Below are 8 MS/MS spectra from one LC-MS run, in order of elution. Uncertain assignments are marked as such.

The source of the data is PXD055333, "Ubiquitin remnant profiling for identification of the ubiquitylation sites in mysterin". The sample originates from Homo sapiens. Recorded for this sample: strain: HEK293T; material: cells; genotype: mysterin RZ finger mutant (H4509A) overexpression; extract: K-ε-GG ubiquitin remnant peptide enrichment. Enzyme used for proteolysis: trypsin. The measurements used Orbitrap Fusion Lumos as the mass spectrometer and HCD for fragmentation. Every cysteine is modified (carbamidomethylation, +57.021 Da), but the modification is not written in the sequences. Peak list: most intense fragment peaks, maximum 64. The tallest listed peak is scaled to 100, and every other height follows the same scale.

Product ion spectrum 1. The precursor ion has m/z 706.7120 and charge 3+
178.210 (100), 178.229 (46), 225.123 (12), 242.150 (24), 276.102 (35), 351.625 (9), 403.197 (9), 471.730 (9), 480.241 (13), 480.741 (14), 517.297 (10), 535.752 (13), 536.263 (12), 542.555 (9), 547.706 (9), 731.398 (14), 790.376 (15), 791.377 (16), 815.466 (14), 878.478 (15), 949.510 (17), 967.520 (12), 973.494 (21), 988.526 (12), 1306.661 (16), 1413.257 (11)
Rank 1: LQTQVK[GG]GYLNQVDLQEK [90%]
Measured neutral mass: 2117.114 Da
Order not shown by the fragments: L1-Q2, T3-K6, G7-L9, N10-Q11, V12-D13, L14-K17
Fragment ions: 517.297 (y4) | 731.398 (y6) | 973.494 (y8) | 1306.661 (y11) | 242.150 (b2) | 225.123 (b2-NH3)

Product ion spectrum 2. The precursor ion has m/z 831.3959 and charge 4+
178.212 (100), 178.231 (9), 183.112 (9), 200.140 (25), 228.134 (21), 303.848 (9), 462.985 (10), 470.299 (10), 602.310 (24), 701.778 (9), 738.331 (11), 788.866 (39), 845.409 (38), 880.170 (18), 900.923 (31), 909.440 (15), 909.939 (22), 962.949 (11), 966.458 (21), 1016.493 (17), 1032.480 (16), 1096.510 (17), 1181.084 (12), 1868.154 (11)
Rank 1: QVISCDK[GG]SVCTLQITDTTGSHQFPAMQR [90%]
Measured neutral mass: 3321.554 Da
Order not shown by the fragments: Q1-V2, I3-S8, T11-L12, D16-F23, P24-R28
Fragment ions: 602.310 (y5) | 738.331 (y13 2+) | 788.866 (y14 2+) | 845.409 (y15 2+) | 909.440 (y16 2+) | 1016.493 (y18 2+) | 1096.510 (y19 2+) | 228.134 (b2) | 1032.480 (b8) | 900.923 (y16-NH3 2+) | 200.140 (a2) | 909.939 (y16 2+ isotope)

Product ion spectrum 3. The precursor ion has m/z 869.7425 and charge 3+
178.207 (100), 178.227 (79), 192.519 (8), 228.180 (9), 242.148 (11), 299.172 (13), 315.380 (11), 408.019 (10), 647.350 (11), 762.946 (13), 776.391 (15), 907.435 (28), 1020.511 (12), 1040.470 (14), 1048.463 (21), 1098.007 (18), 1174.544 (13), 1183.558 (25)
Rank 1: ATQLEQMKEDYSYIMETK[GG]ER [90%]
Measured neutral mass: 2606.206 Da
Order not shown by the fragments: A1-D10, Y11-Y13, T17-R20
Fragment ions: 647.350 (y4) | 776.391 (y5) | 907.435 (y6) | 1020.511 (y7) | 1174.544 (b10)

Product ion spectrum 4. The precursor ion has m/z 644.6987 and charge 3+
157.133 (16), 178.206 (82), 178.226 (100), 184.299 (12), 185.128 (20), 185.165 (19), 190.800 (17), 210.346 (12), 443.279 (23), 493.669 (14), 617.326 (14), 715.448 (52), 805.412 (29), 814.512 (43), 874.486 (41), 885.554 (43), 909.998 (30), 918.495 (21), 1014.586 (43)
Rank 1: IATEKDFLEAVNK[GG]VIK [85%]
Measured neutral mass: 1931.074 Da
Order not shown by the fragments: T3-F7, N12-K16
Fragment ions: 715.448 (y5) | 814.512 (y6) | 885.554 (y7) | 443.279 (y7 2+) | 1014.586 (y8) | 874.486 (y14 2+) | 909.998 (y15 2+) | 185.128 (b2) | 805.412 (b7) | 918.495 (b8) | 157.133 (a2)

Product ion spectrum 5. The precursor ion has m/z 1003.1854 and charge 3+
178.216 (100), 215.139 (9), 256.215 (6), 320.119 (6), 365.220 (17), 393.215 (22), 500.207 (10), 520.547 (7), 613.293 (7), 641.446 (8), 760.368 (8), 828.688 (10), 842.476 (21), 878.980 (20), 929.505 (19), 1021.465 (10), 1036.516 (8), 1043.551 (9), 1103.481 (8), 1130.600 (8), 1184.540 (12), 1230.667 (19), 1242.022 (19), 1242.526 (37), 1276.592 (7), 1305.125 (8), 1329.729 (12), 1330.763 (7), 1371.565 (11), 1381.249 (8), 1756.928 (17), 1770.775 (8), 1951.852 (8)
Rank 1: NEQQLFYISQPGSSVVTSLSPGEAVK[GG]K [85%]
Measured neutral mass: 3006.534 Da
Order not shown by the fragments: N1-Q4, Y7-I8, S9-Q10, P11-V15, T17-L19, P21-K27
Fragment ions: 842.476 (y7) | 929.505 (y8) | 1230.667 (y11) | 1329.729 (y12) | 1756.928 (y17) | 878.980 (y17 2+) | 500.207 (b4) | 613.293 (b5) | 760.368 (b6) | 1036.516 (b8)

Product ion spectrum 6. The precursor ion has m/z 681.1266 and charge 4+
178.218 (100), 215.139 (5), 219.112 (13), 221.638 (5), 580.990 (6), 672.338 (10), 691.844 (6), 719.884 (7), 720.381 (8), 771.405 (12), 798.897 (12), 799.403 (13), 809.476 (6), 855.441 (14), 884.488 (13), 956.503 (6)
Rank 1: GGGHVAQIYAIRQSISKALVAYYQK [60%]
Measured neutral mass: 2720.477 Da
Fragment ions: 672.338 (y5) | 771.405 (y6) | 884.488 (y7) | 720.381 (b8) | 719.884 (b14 2+)

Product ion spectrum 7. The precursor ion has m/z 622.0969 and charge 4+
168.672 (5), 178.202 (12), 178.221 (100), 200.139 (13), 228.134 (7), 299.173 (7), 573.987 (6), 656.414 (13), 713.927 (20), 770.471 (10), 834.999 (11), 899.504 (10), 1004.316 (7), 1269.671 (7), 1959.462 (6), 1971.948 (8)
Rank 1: NLALFEEELDIRPK[GG]VSSLLGK [80%] / NLALFEEELDIRPKVSSLLGK[GG] [10%]
Too few site-determining ions to place the modification firmly.
Measured neutral mass: 2484.358 Da
Fragment ions (first sequence): 656.414 (y11 2+) | 713.927 (y12 2+) | 770.471 (y13 2+) | 834.999 (y14 2+) | 899.504 (y15 2+) | 228.134 (b2) | 299.173 (b3) | 200.139 (a2)

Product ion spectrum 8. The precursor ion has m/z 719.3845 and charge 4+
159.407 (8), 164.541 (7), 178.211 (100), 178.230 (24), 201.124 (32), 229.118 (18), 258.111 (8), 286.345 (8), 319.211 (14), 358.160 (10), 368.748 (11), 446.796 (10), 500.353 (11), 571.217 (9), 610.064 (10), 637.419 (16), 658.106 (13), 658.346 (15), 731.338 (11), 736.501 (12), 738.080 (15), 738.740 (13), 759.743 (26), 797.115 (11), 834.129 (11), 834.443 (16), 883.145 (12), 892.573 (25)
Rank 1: DLEQLAK[GG]M[Oxidation]LGHSADETIGVVHLVLR [90%]
Measured neutral mass: 2873.509 Da
Order not shown by the fragments: D1-L2, L5-I17, G18-V19, L22-R25
Fragment ions: 500.353 (y4) | 637.419 (y5) | 319.211 (y5 2+) | 368.748 (y6 2+) | 892.573 (y8) | 446.796 (y8 2+) | 797.115 (y21 3+) | 229.118 (b2) | 358.160 (b3) | 201.124 (a2)